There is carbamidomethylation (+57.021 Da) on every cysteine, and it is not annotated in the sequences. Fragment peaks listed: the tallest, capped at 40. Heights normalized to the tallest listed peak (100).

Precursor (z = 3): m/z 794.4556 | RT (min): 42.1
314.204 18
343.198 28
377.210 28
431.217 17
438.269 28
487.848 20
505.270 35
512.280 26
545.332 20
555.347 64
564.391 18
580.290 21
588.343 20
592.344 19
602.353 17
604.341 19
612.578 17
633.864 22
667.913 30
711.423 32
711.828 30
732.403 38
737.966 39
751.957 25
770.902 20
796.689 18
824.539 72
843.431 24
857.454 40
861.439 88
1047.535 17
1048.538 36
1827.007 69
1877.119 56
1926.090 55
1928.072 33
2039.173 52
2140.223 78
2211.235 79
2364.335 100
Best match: AVATLVLRPTALQSVEQVQTTR
Probability correct: 0.99
Also possible: none found
Formula: C103H181N31O33 | Theoretical neutral mass: 2380.3438 Da | Precursor error: +0.5 ppm | Matched intensity: 68% | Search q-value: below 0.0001 | Protein match: Serine protease, peptidase family S9A (CCNA_03802, A0A0H3CD87) | Observed mass: 2380.345 Da | Order not fixed by the main ion series: A1-V2, P9-Q13, T20-R22
Fragment annotation: {"377.210": "y3", "505.270": "y4", "604.341": "y5", "732.403": "y6", "861.439": "y7", "431.217": "y7 2+", "1047.535": "y9", "857.454": "y15 2+", "1827.007": "y16", "1926.090": "y17", "2039.173": "y18", "2140.223": "y19", "2211.235": "y20", "343.198": "b4", "555.347": "b6", "824.539": "b8", "667.913": "b13 2+", "711.423": "b14 2+", "1877.119": "b18", "843.431": "y7-H2O", "770.902": "y14-NH3 2+", "438.269": "b5-H2O", "751.957": "b15-H2O 2+"}

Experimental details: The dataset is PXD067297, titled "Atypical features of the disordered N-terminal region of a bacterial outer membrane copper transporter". The material is from Caulobacter vibrioides NA1000. Conditions of this sample: strain: NA1000; medium: PYE. Proteins were digested with trypsin. The measurements were made on timsTOF Pro.